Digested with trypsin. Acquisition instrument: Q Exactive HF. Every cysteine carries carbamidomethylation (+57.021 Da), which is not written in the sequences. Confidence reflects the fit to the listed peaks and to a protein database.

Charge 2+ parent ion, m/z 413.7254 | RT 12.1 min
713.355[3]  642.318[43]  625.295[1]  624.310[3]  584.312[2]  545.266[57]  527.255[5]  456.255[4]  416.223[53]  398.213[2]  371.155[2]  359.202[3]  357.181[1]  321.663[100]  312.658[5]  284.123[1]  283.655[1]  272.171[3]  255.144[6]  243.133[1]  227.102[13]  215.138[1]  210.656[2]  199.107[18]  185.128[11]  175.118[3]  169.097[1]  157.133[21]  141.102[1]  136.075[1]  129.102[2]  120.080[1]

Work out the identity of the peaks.
175.118: y1 | 272.171: y2 | 359.202: y3 | 416.223: y4 | 545.266: y5 | 642.318: y6 | 321.663: y6^2 | 713.355: y7 | 357.181: y7^2 | 185.128: b2 | 255.144: y2-NH3 | 398.213: y4-H2O | 527.255: y5-H2O | 624.310: y6-H2O | 625.295: y6-NH3 | 312.658: y6-H2O^2 | 157.133: a2 | 141.102: int(AP-CO) | 169.097: int(AP) | 199.107: int(PE-CO) | 227.102: int(PE) | 284.123: int(PEG) | 371.155: int(PEGS)

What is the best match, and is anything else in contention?
1. LAPEGSPR, probability 99%

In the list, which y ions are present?
y1, y2, y3, y4, y5, y6 and y7.